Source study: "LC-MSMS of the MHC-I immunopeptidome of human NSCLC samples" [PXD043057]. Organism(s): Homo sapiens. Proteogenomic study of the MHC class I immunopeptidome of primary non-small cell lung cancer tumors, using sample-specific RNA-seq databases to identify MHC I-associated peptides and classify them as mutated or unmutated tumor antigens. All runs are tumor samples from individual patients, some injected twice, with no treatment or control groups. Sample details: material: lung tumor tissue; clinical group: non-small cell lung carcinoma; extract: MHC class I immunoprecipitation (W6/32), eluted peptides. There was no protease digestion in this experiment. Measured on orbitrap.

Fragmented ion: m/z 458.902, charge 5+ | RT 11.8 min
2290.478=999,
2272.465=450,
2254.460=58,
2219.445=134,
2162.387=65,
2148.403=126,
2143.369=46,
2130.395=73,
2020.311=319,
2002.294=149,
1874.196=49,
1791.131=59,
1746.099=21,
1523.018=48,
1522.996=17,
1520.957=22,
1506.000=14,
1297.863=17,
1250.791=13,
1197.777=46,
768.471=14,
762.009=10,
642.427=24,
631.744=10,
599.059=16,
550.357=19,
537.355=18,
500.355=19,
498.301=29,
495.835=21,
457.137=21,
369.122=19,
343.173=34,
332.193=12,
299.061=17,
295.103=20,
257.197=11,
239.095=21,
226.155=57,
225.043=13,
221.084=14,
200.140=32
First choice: AAKPKSGKPKVTKAKKAAPKKK
Probability correct: 0.90
Runners-up: nothing close
Mods: none | Elemental formula: C104H192N32O25 | Calculated mass: 2289.4736 Da | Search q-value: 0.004 | Protein: Histone H1.3 (H1-3, P16402) | Protein positions: 200-221 | Precursor neutral mass: 2289.474 Da
Fragment ions:
* 500.36 = y4+
* 642.43 = y6+
* 1297.86 = y12+
* 1523.02 = y14+
* 762.01 = y14++
* 599.06 = y17+++
* 2020.31 = y19+
* 2148.40 = y20+
* 2219.45 = y21+
* 768.47 = b8+
* 1520.96 = b15+
* 550.36 = b16+++
* 1791.13 = b18+
* 257.20 = y2-H2O+
* 1506.00 = y14-NH3+
* 2002.29 = y19-H2O+
* 2130.40 = y20-H2O+
* 2290.48 = precursor+
* 498.30 = int PKSGK